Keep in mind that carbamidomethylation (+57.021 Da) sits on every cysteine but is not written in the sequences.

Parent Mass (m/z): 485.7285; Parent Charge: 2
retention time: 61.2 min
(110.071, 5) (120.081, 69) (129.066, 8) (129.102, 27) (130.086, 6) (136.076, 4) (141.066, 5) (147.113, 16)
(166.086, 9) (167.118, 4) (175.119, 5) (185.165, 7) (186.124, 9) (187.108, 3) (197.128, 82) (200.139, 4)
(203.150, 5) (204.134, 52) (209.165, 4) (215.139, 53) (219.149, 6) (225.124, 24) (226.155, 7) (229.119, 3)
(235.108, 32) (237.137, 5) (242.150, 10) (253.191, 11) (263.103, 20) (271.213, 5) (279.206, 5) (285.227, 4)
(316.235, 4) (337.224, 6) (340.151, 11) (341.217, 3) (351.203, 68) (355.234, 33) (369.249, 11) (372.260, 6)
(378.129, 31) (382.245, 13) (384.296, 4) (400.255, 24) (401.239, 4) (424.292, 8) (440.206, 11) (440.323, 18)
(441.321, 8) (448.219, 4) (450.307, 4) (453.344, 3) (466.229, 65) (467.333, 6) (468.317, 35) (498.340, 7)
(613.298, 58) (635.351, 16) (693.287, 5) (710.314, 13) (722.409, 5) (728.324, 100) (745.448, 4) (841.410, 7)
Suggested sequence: ELDFDFGK
Est. probability: 0.99
Runners-up: none
Modified residues: none | Chemical formula: C45H63N9O15 | Error: -2.0 ppm | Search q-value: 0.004 | Termini: one end was not made by the enzyme | Order taken from the database: none
Fragment assignments: 120.08 F immonium, 129.10 y1-H2O, 130.09 y1-NH3, 147.11 y1, 186.12 y2-H2O, 187.11 y2-NH3, 204.13 y2, 215.14 a2, 225.12 b2-H2O, 229.12 int LD, 235.11 int DF-CO, 263.10 int DF, 340.15 b3-H2O, 351.20 y3, 378.13 int DFD, 448.22 y4-H2O, 466.23 y4, 613.30 y5, 710.31 y6-H2O, 728.32 y6, 841.41 y7

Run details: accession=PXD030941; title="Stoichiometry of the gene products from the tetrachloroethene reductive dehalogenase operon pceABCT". The proteins had been digested by trypsin. Acquired on Orbitrap Exploris 480.